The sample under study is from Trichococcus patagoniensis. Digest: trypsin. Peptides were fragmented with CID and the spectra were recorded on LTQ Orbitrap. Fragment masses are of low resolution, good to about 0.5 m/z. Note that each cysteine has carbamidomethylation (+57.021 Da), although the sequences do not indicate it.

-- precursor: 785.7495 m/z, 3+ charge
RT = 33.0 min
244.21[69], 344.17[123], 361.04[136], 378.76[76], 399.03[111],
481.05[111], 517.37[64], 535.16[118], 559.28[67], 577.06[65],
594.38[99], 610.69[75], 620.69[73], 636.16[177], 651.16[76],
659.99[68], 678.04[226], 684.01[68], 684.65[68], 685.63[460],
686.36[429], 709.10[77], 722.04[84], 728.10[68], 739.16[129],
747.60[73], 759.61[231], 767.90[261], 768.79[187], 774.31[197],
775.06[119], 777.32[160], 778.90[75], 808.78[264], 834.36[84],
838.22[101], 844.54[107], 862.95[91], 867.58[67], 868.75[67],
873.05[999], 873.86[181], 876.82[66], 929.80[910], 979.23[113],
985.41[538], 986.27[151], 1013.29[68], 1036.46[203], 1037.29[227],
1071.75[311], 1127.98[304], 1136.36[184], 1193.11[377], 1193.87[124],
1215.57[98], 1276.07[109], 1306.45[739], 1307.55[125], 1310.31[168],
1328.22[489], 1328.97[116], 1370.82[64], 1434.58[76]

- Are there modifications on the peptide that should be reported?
  No modifications to list.

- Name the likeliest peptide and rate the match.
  {"VNANVLGAVYNRVPVNAEDANR": 0.99}

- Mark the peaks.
  399.03 (b4); 594.38 (b6-NH3); 620.69 (y11++); 636.16 (b12++); 678.04 (y12++); 686.36 (b13++); 739.16 (b8); 759.61 (y13++); 775.06 (b15-H2O++); 808.78 (y14++); 844.54 (y15++); 867.58 (b17-H2O++); 873.05 (y16++); 876.82 (b17++); 929.80 (y17++); 979.23 (y18++); 985.41 (y9); 986.27 (y9 isotope); 1036.46 (y19++); 1071.75 (y20++); 1370.82 (b13)

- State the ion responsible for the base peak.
  m/z: 873.05 | Ion: y16++ | Description: the last 16 residues (GAVYNRVPVNAEDANR), charge 2+

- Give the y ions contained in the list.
  y9, y11, y12, y13, y14, y15, y16, y17, y18, y19 and y20.

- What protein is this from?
  non-specific protein-tyrosine kinase (C8U37_102130, A0A2T5IQC1), residues 206 to 227.

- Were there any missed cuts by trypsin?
  Uncut after R12; total 1.